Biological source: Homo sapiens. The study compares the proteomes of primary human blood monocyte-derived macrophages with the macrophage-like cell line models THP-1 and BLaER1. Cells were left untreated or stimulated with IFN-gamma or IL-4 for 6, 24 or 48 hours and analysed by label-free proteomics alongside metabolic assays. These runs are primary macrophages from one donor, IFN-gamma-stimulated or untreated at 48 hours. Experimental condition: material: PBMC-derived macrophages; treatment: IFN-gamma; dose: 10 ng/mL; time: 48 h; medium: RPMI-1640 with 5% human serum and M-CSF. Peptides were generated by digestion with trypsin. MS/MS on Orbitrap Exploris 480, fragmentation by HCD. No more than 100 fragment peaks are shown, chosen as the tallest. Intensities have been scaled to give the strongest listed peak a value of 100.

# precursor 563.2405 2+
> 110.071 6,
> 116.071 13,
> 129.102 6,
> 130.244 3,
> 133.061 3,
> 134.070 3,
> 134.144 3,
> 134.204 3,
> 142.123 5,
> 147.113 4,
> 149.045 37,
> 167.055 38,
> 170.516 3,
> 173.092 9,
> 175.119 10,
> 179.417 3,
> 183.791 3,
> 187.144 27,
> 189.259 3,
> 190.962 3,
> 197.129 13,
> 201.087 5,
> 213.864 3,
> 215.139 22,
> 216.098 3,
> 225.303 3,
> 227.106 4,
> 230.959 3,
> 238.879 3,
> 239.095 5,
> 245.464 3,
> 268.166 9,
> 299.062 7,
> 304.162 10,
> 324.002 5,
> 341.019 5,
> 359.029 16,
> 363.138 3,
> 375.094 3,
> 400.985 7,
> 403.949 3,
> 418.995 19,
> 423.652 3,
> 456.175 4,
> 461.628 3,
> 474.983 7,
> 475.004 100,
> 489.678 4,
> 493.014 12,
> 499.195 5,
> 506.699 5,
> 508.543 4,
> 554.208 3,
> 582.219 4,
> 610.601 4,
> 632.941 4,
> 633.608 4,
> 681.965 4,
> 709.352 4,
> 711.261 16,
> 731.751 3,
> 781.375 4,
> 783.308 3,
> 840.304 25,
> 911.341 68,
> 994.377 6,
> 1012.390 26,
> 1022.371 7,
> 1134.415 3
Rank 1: LTAEEM[Dioxidation]DER (prob. 0.90)
Modifications: dioxidation on M6
Theoretical neutral mass: 1124.4656 Da
Intensity explained: 36%
Cleavages seen: 7 of 8
Residues the ladder does not order: M6-D7
Marked peaks: 175.119: y1+ | 187.144: a2+ | 197.129: b2-H2O+ | 215.139: b2+ | 268.166: b3-H2O+ | 304.162: y2+ | 456.175: y7++ | 506.699: y8++ | 582.219: y4+ | 711.261: y5+ | 840.304: y6+ | 911.341: y7+ | 994.377: y8-H2O+ | 1012.390: y8+